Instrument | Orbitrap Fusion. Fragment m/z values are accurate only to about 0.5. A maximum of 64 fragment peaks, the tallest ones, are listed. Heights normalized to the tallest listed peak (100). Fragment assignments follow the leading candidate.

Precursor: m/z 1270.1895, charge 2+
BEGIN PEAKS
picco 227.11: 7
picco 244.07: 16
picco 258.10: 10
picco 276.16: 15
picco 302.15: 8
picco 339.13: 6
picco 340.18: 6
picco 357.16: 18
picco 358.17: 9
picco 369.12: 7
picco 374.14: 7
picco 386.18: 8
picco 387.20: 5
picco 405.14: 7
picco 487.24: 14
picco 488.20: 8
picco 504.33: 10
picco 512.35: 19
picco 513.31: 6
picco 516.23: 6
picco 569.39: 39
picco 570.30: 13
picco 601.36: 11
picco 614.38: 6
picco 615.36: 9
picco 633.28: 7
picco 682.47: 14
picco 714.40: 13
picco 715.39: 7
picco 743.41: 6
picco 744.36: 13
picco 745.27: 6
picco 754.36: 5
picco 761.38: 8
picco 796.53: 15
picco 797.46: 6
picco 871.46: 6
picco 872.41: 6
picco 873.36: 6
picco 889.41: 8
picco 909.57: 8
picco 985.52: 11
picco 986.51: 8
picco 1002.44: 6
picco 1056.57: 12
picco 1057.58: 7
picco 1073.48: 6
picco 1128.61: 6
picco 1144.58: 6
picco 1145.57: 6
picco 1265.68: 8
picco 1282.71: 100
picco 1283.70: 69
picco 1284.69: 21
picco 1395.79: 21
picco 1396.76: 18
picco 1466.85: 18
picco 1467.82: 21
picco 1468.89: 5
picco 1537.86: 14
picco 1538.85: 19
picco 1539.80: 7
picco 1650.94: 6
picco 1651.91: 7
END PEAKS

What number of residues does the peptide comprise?
Number of residues: 22.

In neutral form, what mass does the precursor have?
2538.364 Da, where the mass equals 2 times (m/z − 1.00728).

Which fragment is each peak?
- b2-NH3, 227.11
- b2, 244.07
- y2, 302.15
- b3-H2O, 339.13
- b3, 357.16
- b4-NH3, 487.24
- b4, 504.33
- y4, 512.35
- y4 M+1, 513.31
- y5, 569.39
- y5 M+1, 570.30
- b5-H2O, 614.38
- b5-NH3, 615.36
- y6, 682.47
- b6-H2O, 743.41
- b6-NH3, 744.36
- b6-NH3 M+1, 745.27
- b6, 761.38
- y7, 796.53
- y7 M+1, 797.46
- b7-H2O, 871.46
- b7-NH3, 872.41
- b7, 889.41
- y8, 909.57
- b8-NH3, 985.52
- b8-NH3 M+1, 986.51
- b8, 1002.44
- y9 or b9-NH3, 1056.57
- b9, 1073.48
- b10, 1144.58
- y11-NH3, 1265.68
- y11, 1282.71
- y11 M+1, 1283.70
- y12, 1395.79
- y12 M+1, 1396.76
- y13, 1466.85
- y13 M+1, 1467.82
- y14, 1537.86
- y15, 1650.94
- y15 M+1, 1651.91

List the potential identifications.
QDIFQEQLAAIPEFLNIGPLFK[Label:13C(6)15N(2)] [99%]

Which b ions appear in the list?
b2, b3, b4, b6, b7, b8, b9 and b10.

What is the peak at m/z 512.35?
The identity of the m/z 512.35 peak is y4: the last 4 residues (PLFK), charge 1+.

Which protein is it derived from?
Coatomer subunit gamma-2 (COPG2, Q9UBF2), residues 608 to 629.

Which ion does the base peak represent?
The peak at m/z 1282.71 is y11: the last 11 residues (PEFLNIGPLFK), charge 1+.